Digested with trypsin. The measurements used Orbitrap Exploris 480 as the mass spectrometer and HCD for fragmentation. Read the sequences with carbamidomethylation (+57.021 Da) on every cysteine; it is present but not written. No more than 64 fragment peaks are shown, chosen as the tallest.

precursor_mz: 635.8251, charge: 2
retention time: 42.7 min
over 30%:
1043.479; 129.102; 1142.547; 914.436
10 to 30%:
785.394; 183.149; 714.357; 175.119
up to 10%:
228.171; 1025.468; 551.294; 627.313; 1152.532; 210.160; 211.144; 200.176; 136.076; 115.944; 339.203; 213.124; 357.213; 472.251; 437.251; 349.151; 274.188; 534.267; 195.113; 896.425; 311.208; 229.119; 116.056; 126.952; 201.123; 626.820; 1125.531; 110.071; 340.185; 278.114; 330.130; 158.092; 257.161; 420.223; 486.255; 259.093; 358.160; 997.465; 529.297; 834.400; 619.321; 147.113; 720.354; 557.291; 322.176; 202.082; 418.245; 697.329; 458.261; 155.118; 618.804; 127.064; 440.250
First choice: KVEEAYNYVR
Match confidence: 99%
Competing matches: nothing close
Modifications: none; Monoisotopic mass: 1269.6354 Da; Mass error: +0.2 ppm; Intensity explained: 70%; Bonds covered: 9 of 9; Neutral mass: 1269.636 Da
Fragment annotation:
- 136.076: imm Y
- 158.092: y1-NH3
- 175.119: y1
- 200.176: a2
- 201.123: int(VE-CO)
- 210.160: b2-H2O
- 211.144: b2-NH3
- 228.171: b2
- 229.119: int(VE)
- 257.161: y2-NH3
- 259.093: int(EE)
- 274.188: y2
- 278.114: int(YN)
- 330.130: int(EEA)
- 339.203: b3-H2O
- 340.185: b3-NH3
- 349.151: int(AYN)
- 357.213: b3
- 358.160: int(VEE)
- 420.223: y3-NH3
- 437.251: y3
- 458.261: a4
- 486.255: b4
- 529.297: a5
- 534.267: y4-NH3
- 551.294: y4
- 557.291: b5
- 626.820: prec-H2O 2+
- 627.313: prec-NH3 2+
- 697.329: y5-NH3
- 714.357: y5
- 720.354: b6
- 785.394: y6
- 834.400: b7
- 896.425: y7-H2O
- 914.436: y7
- 997.465: b8
- 1025.468: y8-H2O
- 1043.479: y8
- 1125.531: y9-NH3
- 1142.547: y9